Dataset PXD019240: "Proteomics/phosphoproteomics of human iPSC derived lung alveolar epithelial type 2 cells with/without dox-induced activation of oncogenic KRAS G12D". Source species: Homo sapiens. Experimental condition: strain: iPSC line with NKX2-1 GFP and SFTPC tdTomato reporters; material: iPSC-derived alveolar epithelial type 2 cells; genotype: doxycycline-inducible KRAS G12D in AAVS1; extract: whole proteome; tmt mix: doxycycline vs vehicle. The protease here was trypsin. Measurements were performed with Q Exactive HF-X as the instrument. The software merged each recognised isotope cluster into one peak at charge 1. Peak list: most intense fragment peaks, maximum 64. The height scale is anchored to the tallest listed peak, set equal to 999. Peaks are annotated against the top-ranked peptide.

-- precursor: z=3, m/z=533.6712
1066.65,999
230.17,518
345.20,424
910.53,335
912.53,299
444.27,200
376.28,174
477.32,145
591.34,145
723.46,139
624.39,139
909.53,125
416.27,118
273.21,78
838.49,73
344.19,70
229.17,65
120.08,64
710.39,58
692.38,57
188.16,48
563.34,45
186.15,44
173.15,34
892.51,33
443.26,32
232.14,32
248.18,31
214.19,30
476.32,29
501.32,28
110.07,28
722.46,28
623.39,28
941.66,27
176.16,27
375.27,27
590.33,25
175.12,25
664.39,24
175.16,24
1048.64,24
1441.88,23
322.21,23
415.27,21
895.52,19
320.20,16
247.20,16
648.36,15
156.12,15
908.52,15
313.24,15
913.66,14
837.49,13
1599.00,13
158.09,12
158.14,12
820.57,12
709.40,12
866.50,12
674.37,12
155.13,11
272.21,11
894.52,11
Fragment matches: 175.12 [y1 +R], 232.14 [y2 +G], 941.66 [b4], 158.09 [y1-NH3], 913.66 [a4], 1599.00 [precursor], 230.17 [whole tag]
Peptide call: [TMT6plex]-LK[TMT6plex]LQVTPEGR
Match probability: 90%
PTMs: a TMT 6/10/11-plex tag on the N-terminus and a TMT 6/10/11-plex tag on K2; Theoretical neutral mass: 1597.9921 Da; Precursor error: -0.2 ppm; Matched intensity: 12%; Cleavages seen: 3 of 9; Protein: 1-phosphatidylinositol 4,5-bisphosphate phosphodiesterase beta-1 (PLCB1, Q9NQ66); Location: 159-168; Protein's organism: Homo sapiens; Order not shown by the fragments: L1-Q4, V5-E8